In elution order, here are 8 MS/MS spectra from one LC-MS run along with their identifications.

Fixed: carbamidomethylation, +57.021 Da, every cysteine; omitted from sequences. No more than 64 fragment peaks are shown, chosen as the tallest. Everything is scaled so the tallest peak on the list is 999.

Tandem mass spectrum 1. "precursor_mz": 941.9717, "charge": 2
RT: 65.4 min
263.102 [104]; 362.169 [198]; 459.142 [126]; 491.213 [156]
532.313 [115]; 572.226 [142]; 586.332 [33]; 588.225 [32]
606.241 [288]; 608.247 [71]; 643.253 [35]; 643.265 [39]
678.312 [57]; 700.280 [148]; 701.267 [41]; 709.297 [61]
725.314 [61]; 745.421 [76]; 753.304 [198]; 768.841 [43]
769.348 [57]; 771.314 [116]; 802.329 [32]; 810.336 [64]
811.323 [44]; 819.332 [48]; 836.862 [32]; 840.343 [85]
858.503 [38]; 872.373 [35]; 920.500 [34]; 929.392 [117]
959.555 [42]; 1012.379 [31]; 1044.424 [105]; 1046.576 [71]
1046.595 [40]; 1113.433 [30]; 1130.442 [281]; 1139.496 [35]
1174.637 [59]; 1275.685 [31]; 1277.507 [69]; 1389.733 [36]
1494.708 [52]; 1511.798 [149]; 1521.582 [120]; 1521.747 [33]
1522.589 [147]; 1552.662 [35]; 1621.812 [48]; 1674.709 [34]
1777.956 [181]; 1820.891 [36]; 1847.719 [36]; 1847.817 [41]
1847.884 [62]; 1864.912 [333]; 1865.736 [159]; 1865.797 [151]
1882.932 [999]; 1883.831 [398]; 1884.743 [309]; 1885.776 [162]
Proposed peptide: FNTMNTGASTINVSGLGAK, fairly confident
Chemical formula: C79H131N23O28S
Matched intensity: 24%
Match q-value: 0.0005
Residues the ladder does not order: F1-N2, T3-M4, G7-A8, N12-V13, S14-K19
Interpreted peaks:
263.102 [104] = ?; 362.169 [198] = ?; 459.142 [126] = ?; 491.213 [156] = ?
532.313 [115] = y6; 572.226 [142] = ?; 586.332 [33] = ?; 588.225 [32] = ?
606.241 [288] = ?; 608.247 [71] = b5; 643.253 [35] = ?; 643.265 [39] = ?
678.312 [57] = ?; 700.280 [148] = ?; 701.267 [41] = ?; 709.297 [61] = b6
725.314 [61] = ?; 745.421 [76] = y8; 753.304 [198] = ?; 768.841 [43] = ?
769.348 [57] = ?; 771.314 [116] = ?; 802.329 [32] = ?; 810.336 [64] = ?
811.323 [44] = ?; 819.332 [48] = b8-H2O; 836.862 [32] = ?; 840.343 [85] = ?
858.503 [38] = y9; 872.373 [35] = ?; 920.500 [34] = ?; 929.392 [117] = ?
959.555 [42] = y10; 1012.379 [31] = ?; 1044.424 [105] = ?; 1046.576 [71] = y11
1046.595 [40] = ?; 1113.433 [30] = ?; 1130.442 [281] = ?; 1139.496 [35] = ?
1174.637 [59] = y13; 1275.685 [31] = y14; 1277.507 [69] = ?; 1389.733 [36] = y15
1494.708 [52] = ?; 1511.798 [149] = ?; 1521.582 [120] = ?; 1521.747 [33] = ?
1522.589 [147] = ?; 1552.662 [35] = ?; 1621.812 [48] = y17; 1674.709 [34] = ?
1777.956 [181] = ?; 1820.891 [36] = ?; 1847.719 [36] = ?; 1847.817 [41] = ?
1847.884 [62] = ?; 1864.912 [333] = ?; 1865.736 [159] = ?; 1865.797 [151] = ?
1882.932 [999] = precursor; 1883.831 [398] = ?; 1884.743 [309] = ?; 1885.776 [162] = ?

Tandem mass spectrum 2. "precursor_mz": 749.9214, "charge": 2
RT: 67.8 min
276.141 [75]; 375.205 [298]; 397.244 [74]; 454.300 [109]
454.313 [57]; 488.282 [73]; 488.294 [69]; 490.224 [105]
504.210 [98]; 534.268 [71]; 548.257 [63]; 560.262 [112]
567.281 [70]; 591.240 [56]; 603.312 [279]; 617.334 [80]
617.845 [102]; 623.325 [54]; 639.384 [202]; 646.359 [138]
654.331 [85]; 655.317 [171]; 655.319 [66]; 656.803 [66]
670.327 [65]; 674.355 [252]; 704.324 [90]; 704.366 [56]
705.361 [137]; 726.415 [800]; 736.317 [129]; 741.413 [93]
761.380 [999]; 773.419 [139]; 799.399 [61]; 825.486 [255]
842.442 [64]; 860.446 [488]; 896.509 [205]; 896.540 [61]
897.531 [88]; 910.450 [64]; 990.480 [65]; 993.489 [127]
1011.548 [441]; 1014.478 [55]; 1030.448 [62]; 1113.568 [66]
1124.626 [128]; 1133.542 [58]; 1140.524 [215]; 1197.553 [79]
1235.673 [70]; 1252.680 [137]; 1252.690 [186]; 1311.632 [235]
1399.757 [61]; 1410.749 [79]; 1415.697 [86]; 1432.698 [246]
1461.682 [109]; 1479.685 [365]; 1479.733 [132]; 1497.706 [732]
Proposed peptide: VFQLDAVSGQPLPK, confident
Chemical formula: C69H111N17O20
Matched intensity: 42%
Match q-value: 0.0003
Residues the ladder does not order: G9-Q10, P11-K14
Interpreted peaks:
276.141 [75] = ?; 375.205 [298] = b3; 397.244 [74] = ?; 454.300 [109] = y4
454.313 [57] = ?; 488.282 [73] = b4; 488.294 [69] = ?; 490.224 [105] = ?
504.210 [98] = ?; 534.268 [71] = ?; 548.257 [63] = ?; 560.262 [112] = ?
567.281 [70] = ?; 591.240 [56] = ?; 603.312 [279] = b5; 617.334 [80] = ?
617.845 [102] = y12-H2O++; 623.325 [54] = ?; 639.384 [202] = y6; 646.359 [138] = a6
654.331 [85] = ?; 655.317 [171] = ?; 655.319 [66] = ?; 656.803 [66] = ?
670.327 [65] = ?; 674.355 [252] = b6; 704.324 [90] = ?; 704.366 [56] = ?
705.361 [137] = ?; 726.415 [800] = y7; 736.317 [129] = ?; 741.413 [93] = precursor-NH3++
761.380 [999] = ?; 773.419 [139] = b7; 799.399 [61] = ?; 825.486 [255] = y8
842.442 [64] = b8-H2O; 860.446 [488] = b8; 896.509 [205] = y9; 896.540 [61] = ?
897.531 [88] = ?; 910.450 [64] = ?; 990.480 [65] = ?; 993.489 [127] = ?
1011.548 [441] = y10; 1014.478 [55] = ?; 1030.448 [62] = ?; 1113.568 [66] = ?
1124.626 [128] = y11; 1133.542 [58] = ?; 1140.524 [215] = ?; 1197.553 [79] = ?
1235.673 [70] = y12-NH3; 1252.680 [137] = ?; 1252.690 [186] = y12; 1311.632 [235] = ?
1399.757 [61] = y13; 1410.749 [79] = ?; 1415.697 [86] = ?; 1432.698 [246] = ?
1461.682 [109] = ?; 1479.685 [365] = ?; 1479.733 [132] = ?; 1497.706 [732] = ?

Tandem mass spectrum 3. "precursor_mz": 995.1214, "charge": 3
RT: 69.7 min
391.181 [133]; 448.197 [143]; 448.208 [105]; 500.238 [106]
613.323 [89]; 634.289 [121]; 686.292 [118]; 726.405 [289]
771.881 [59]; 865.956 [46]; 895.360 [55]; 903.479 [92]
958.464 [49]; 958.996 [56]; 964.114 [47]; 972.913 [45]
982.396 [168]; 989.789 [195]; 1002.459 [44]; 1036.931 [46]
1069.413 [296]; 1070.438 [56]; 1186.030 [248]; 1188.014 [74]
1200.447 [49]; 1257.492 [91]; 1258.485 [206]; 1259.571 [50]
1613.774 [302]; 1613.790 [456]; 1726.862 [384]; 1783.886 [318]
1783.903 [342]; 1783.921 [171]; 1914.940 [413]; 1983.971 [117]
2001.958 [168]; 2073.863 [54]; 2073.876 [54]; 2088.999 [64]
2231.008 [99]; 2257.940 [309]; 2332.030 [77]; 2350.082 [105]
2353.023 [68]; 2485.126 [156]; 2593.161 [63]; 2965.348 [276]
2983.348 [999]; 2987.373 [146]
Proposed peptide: AEVEAILGKPTECSGALGMSSCTWGDEK, confident
Chemical formula: C124H199N33O46S3
Matched intensity: 67%
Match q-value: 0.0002
Residues the ladder does not order: A1-A5, G8-K9, P10-G15, C22-T23, D26-K28
Interpreted peaks:
391.181 [133] = y3; 448.197 [143] = ?; 448.208 [105] = y4; 500.238 [106] = b5
613.323 [89] = b6; 634.289 [121] = y5; 686.292 [118] = ?; 726.405 [289] = b7
771.881 [59] = b15++; 865.956 [46] = ?; 895.360 [55] = y7; 903.479 [92] = ?
958.464 [49] = ?; 958.996 [56] = ?; 964.114 [47] = ?; 972.913 [45] = ?
982.396 [168] = y8; 989.789 [195] = ?; 1002.459 [44] = ?; 1036.931 [46] = y19++
1069.413 [296] = y9; 1070.438 [56] = ?; 1186.030 [248] = y22++; 1188.014 [74] = ?
1200.447 [49] = y10; 1257.492 [91] = y11; 1258.485 [206] = ?; 1259.571 [50] = b24-H2O++
1613.774 [302] = ?; 1613.790 [456] = b16; 1726.862 [384] = b17; 1783.886 [318] = b18
1783.903 [342] = ?; 1783.921 [171] = ?; 1914.940 [413] = b19; 1983.971 [117] = b20-H2O
2001.958 [168] = b20; 2073.863 [54] = ?; 2073.876 [54] = ?; 2088.999 [64] = b21
2231.008 [99] = b22-H2O; 2257.940 [309] = y21; 2332.030 [77] = b23-H2O; 2350.082 [105] = b23
2353.023 [68] = y22-H2O; 2485.126 [156] = ?; 2593.161 [63] = b25; 2965.348 [276] = ?
2983.348 [999] = precursor; 2987.373 [146] = ?

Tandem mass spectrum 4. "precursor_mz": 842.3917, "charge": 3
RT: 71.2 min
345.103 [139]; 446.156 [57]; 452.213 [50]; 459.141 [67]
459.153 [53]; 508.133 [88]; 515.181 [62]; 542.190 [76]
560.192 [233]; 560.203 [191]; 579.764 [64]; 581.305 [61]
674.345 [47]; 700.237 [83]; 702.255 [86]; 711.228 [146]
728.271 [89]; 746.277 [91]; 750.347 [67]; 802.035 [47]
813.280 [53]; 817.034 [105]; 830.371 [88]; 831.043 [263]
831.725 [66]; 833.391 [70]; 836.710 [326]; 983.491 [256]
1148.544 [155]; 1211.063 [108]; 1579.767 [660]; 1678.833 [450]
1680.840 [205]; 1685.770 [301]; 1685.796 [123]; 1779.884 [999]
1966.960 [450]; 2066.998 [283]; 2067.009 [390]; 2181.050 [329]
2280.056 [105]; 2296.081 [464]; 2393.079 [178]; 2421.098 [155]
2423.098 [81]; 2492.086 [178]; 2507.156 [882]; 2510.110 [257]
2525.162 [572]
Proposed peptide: NDDNTWTVTMADLANGDKETSVK, fairly confident
Chemical formula: C104H165N29O42S
Matched intensity: 54%
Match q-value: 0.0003
Residues the ladder does not order: N1-D2, T9-M10, A11-D12, L13-K23
Interpreted peaks:
345.103 [139] = b3; 446.156 [57] = int. DDNT; 452.213 [50] = ?; 459.141 [67] = b4
459.153 [53] = ?; 508.133 [88] = ?; 515.181 [62] = ?; 542.190 [76] = b5-H2O
560.192 [233] = b5; 560.203 [191] = ?; 579.764 [64] = ?; 581.305 [61] = y11++
674.345 [47] = y13++; 700.237 [83] = ?; 702.255 [86] = ?; 711.228 [146] = ?
728.271 [89] = b6-H2O; 746.277 [91] = b6; 750.347 [67] = ?; 802.035 [47] = ?
813.280 [53] = ?; 817.034 [105] = ?; 830.371 [88] = ?; 831.043 [263] = ?
831.725 [66] = ?; 833.391 [70] = ?; 836.710 [326] = precursor-NH3+++; 983.491 [256] = y18++
1148.544 [155] = y21++; 1211.063 [108] = ?; 1579.767 [660] = y15; 1678.833 [450] = y16
1680.840 [205] = ?; 1685.770 [301] = ?; 1685.796 [123] = ?; 1779.884 [999] = y17
1966.960 [450] = ?; 2066.998 [283] = ?; 2067.009 [390] = y19; 2181.050 [329] = y20
2280.056 [105] = ?; 2296.081 [464] = y21; 2393.079 [178] = y22-H2O; 2421.098 [155] = ?
2423.098 [81] = ?; 2492.086 [178] = ?; 2507.156 [882] = ?; 2510.110 [257] = ?
2525.162 [572] = precursor

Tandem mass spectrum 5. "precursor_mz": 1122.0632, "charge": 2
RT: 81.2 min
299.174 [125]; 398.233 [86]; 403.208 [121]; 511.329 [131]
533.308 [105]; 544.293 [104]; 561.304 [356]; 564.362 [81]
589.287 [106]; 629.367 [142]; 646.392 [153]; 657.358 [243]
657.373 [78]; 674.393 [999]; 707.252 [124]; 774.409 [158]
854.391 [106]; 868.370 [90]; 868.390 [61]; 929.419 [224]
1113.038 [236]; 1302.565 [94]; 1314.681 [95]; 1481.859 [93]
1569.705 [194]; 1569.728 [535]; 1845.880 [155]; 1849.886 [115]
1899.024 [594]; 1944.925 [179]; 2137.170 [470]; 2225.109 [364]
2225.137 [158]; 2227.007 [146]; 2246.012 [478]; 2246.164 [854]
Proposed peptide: LGQVYLPLGNQMPDQWGGNR, fairly confident
Chemical formula: C99H151N29O29S
Matched intensity: 46%
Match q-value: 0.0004
Residues the ladder does not order: L1-Q3, P7-G9, N10-M12, P13-Q15, G17-R20
Interpreted peaks:
299.174 [125] = b3; 398.233 [86] = b4; 403.208 [121] = y4; 511.329 [131] = ?
533.308 [105] = a5; 544.293 [104] = ?; 561.304 [356] = b5; 564.362 [81] = ?
589.287 [106] = y5; 629.367 [142] = ?; 646.392 [153] = a6; 657.358 [243] = b6-NH3
657.373 [78] = ?; 674.393 [999] = b6; 707.252 [124] = ?; 774.409 [158] = ?
854.391 [106] = ?; 868.370 [90] = ?; 868.390 [61] = ?; 929.419 [224] = y8
1113.038 [236] = precursor-H2O++; 1302.565 [94] = y11; 1314.681 [95] = b12; 1481.859 [93] = ?
1569.705 [194] = ?; 1569.728 [535] = y14; 1845.880 [155] = y16; 1849.886 [115] = ?
1899.024 [594] = ?; 1944.925 [179] = y17; 2137.170 [470] = ?; 2225.109 [364] = ?
2225.137 [158] = ?; 2227.007 [146] = ?; 2246.012 [478] = ?; 2246.164 [854] = ?

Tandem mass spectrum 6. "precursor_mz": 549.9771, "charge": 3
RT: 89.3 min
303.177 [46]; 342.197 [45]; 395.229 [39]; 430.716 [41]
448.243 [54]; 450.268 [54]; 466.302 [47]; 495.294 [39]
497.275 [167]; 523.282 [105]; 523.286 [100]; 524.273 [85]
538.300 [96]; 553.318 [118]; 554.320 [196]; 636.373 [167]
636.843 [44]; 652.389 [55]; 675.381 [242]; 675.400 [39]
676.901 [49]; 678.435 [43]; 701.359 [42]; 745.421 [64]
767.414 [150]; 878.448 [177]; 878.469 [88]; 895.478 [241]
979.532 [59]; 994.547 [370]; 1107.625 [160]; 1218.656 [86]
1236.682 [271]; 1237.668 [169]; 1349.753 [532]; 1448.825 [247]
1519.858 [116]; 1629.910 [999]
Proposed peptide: QAVLEIVQDVLHQR, confident
Chemical formula: C72H122N22O22
Matched intensity: 61%
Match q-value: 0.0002
Residues the ladder does not order: L11-H12, Q13-R14
Interpreted peaks:
303.177 [46] = y2; 342.197 [45] = ?; 395.229 [39] = b4-NH3; 430.716 [41] = ?
448.243 [54] = y7++; 450.268 [54] = ?; 466.302 [47] = ?; 495.294 [39] = ?
497.275 [167] = ?; 523.282 [105] = ?; 523.286 [100] = b5-H2O; 524.273 [85] = b5-NH3
538.300 [96] = ?; 553.318 [118] = y4; 554.320 [196] = y9++; 636.373 [167] = b6-H2O
636.843 [44] = ?; 652.389 [55] = y5; 675.381 [242] = y11++; 675.400 [39] = ?
676.901 [49] = ?; 678.435 [43] = ?; 701.359 [42] = ?; 745.421 [64] = ?
767.414 [150] = y6; 878.448 [177] = y7-NH3; 878.469 [88] = ?; 895.478 [241] = y7
979.532 [59] = ?; 994.547 [370] = y8; 1107.625 [160] = y9; 1218.656 [86] = y10-H2O
1236.682 [271] = y10; 1237.668 [169] = ?; 1349.753 [532] = y11; 1448.825 [247] = y12
1519.858 [116] = y13; 1629.910 [999] = ?

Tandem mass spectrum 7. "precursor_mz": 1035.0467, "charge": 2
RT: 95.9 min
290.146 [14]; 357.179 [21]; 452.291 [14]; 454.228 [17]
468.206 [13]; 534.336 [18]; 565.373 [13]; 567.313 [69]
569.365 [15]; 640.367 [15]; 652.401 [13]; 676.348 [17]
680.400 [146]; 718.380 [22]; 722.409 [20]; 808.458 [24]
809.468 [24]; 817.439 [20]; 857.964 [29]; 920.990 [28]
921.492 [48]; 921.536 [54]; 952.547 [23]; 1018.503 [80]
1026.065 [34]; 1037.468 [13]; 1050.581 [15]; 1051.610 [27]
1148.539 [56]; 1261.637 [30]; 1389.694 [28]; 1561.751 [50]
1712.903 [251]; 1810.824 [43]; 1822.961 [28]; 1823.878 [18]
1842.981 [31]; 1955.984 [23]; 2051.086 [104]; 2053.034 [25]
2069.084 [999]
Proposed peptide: LDQPLIQLESDVEEATLR, confident
Chemical formula: C89H149N23O33
Matched intensity: 76%
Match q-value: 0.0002
Residues the ladder does not order: S10-D11, E13-R18
Interpreted peaks:
290.146 [14] = ?; 357.179 [21] = b3; 452.291 [14] = ?; 454.228 [17] = b4
468.206 [13] = ?; 534.336 [18] = ?; 565.373 [13] = int. PLIQL; 567.313 [69] = b5
569.365 [15] = ?; 640.367 [15] = ?; 652.401 [13] = a6; 676.348 [17] = ?
680.400 [146] = b6; 718.380 [22] = y6; 722.409 [20] = ?; 808.458 [24] = b7
809.468 [24] = b7 13C; 817.439 [20] = y7; 857.964 [29] = ?; 920.990 [28] = y16++
921.492 [48] = y16++ 13C; 921.536 [54] = b8; 952.547 [23] = ?; 1018.503 [80] = ?
1026.065 [34] = ?; 1037.468 [13] = ?; 1050.581 [15] = b9; 1051.610 [27] = ?
1148.539 [56] = y10; 1261.637 [30] = y11; 1389.694 [28] = y12; 1561.751 [50] = ?
1712.903 [251] = y15; 1810.824 [43] = ?; 1822.961 [28] = y16-H2O; 1823.878 [18] = ?
1842.981 [31] = ?; 1955.984 [23] = y17; 2051.086 [104] = ?; 2053.034 [25] = ?
2069.084 [999] = precursor

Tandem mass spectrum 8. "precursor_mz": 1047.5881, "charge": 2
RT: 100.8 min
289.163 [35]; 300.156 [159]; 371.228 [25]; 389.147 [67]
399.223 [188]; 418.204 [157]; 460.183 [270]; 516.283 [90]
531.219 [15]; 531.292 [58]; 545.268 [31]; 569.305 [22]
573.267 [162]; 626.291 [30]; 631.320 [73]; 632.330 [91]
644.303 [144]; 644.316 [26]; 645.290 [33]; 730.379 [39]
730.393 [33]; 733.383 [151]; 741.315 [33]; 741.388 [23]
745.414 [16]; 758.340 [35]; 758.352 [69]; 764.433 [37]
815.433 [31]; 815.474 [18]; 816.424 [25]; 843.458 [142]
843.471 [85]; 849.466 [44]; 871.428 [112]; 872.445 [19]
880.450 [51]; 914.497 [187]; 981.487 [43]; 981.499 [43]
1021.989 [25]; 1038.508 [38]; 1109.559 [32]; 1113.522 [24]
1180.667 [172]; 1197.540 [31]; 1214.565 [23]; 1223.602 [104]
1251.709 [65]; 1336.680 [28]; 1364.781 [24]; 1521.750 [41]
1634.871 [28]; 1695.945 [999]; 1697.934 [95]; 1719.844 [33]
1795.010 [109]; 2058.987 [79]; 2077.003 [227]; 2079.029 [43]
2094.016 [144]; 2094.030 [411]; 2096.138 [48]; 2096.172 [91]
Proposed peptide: DALVPAYLAPQPLSELLQR, fairly confident
Chemical formula: C96H156N24O28
Matched intensity: 39%
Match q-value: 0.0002
Residues the ladder does not order: D1-L3, P5-A6, P10-L13, S14-R19
Interpreted peaks:
289.163 [35] = ?; 300.156 [159] = b3; 371.228 [25] = a4; 389.147 [67] = ?
399.223 [188] = b4; 418.204 [157] = ?; 460.183 [270] = ?; 516.283 [90] = int. PAYLA
531.219 [15] = ?; 531.292 [58] = ?; 545.268 [31] = ?; 569.305 [22] = ?
573.267 [162] = ?; 626.291 [30] = ?; 631.320 [73] = ?; 632.330 [91] = ?
644.303 [144] = ?; 644.316 [26] = ?; 645.290 [33] = ?; 730.379 [39] = b7
730.393 [33] = ?; 733.383 [151] = ?; 741.315 [33] = ?; 741.388 [23] = ?
745.414 [16] = y6; 758.340 [35] = ?; 758.352 [69] = ?; 764.433 [37] = y13++
815.433 [31] = ?; 815.474 [18] = ?; 816.424 [25] = ?; 843.458 [142] = b8
843.471 [85] = ?; 849.466 [44] = ?; 871.428 [112] = ?; 872.445 [19] = ?
880.450 [51] = ?; 914.497 [187] = b9; 981.487 [43] = ?; 981.499 [43] = ?
1021.989 [25] = ?; 1038.508 [38] = ?; 1109.559 [32] = ?; 1113.522 [24] = ?
1180.667 [172] = y10; 1197.540 [31] = ?; 1214.565 [23] = ?; 1223.602 [104] = ?
1251.709 [65] = y11; 1336.680 [28] = ?; 1364.781 [24] = y12; 1521.750 [41] = ?
1634.871 [28] = ?; 1695.945 [999] = y15; 1697.934 [95] = ?; 1719.844 [33] = ?
1795.010 [109] = y16; 2058.987 [79] = ?; 2077.003 [227] = ?; 2079.029 [43] = ?
2094.016 [144] = ?; 2094.030 [411] = ?; 2096.138 [48] = ?; 2096.172 [91] = ?

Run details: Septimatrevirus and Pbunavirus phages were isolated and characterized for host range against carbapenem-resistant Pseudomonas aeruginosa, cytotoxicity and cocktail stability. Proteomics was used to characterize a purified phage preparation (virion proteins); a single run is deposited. Proteins extracted in SDT buffer at 95°C, FASP digestion with trypsin, peptides extracted with formic acid/acetonitrile into PEG-preloaded vials; nanoLC (RSLC, 2-column, 108 min) DDA on timsTOF HT. Digestion was done with trypsin. MS instrument: timsTOF HT.